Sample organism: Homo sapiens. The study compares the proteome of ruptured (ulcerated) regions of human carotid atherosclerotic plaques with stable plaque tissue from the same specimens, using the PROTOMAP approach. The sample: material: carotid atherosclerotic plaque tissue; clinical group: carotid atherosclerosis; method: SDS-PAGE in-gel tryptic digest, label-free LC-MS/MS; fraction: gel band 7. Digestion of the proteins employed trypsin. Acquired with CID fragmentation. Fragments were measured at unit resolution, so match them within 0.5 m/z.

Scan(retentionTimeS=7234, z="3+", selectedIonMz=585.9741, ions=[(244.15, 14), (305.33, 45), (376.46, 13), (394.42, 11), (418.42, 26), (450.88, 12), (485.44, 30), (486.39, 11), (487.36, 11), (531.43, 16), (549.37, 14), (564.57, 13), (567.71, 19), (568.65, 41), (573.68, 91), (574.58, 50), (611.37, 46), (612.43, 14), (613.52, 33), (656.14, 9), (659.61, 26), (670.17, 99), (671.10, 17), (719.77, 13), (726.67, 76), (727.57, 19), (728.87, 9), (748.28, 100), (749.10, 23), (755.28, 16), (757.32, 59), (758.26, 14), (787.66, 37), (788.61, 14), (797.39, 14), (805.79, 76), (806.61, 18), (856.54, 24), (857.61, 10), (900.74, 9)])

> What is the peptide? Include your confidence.
DQGPNVC(pam)ALQQILGTK
Estimated confidence: high, 90%

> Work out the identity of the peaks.
670.17 -> b12^2; 573.68 -> y10^2; 726.67 -> b13^2; 805.79 -> b15^2; 757.32 -> y14^2; 611.37 -> b6; 305.33 -> y3; 787.66 -> y7; 613.52 -> b11^2; 485.44 -> b9^2; 418.42 -> y4; 659.61 -> y6; 856.54 -> b8; 531.43 -> y5; 755.28 -> b14^2; 788.61 -> y7 M+1; 244.15 -> b2; 549.37 -> b10^2; 612.43 -> b6 M+1; 564.57 -> y10-H2O^2; 450.88 -> y8^2; 394.42 -> y7^2; 857.61 -> b8 M+1; 900.74 -> y8; 728.87 -> y13^2

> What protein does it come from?
Periostin (POSTN, Q15063), residues 38 to 53.

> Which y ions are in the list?
y3, y4, y5, y6, y7, y8, y10, y13 and y14.

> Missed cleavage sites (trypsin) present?
Zero.

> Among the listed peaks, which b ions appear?
b2, b6, b8, b9, b10, b11, b12, b13, b14 and b15.